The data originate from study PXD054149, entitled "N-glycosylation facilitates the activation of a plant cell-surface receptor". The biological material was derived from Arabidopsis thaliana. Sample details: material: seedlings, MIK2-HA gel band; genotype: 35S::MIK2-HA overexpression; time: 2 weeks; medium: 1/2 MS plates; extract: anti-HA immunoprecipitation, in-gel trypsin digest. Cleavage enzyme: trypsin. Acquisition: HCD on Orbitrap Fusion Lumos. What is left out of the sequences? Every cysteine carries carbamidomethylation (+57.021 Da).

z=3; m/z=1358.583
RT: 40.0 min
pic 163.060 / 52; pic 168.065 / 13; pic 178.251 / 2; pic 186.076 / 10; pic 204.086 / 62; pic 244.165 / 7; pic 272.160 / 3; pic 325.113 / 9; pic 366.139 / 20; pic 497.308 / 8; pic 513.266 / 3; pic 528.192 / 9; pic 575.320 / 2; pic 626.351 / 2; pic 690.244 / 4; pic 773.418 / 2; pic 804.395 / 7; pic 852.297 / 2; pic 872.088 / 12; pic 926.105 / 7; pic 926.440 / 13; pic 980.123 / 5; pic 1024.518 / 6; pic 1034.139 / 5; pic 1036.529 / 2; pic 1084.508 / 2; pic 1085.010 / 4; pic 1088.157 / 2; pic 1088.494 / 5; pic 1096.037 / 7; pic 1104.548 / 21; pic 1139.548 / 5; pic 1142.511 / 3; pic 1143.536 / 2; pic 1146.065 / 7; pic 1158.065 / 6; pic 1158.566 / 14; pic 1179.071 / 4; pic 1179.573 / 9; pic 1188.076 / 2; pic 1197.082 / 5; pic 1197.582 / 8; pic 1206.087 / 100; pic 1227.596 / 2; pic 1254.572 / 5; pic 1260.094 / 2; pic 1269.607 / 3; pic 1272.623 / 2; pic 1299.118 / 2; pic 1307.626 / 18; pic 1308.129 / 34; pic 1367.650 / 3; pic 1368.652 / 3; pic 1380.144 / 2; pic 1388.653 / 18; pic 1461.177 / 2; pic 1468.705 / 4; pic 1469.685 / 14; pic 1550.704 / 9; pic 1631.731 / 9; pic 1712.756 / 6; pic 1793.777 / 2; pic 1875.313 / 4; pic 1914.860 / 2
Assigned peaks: no assignments
Plausible peptides: not identified
Neutral mass: 4072.727 Da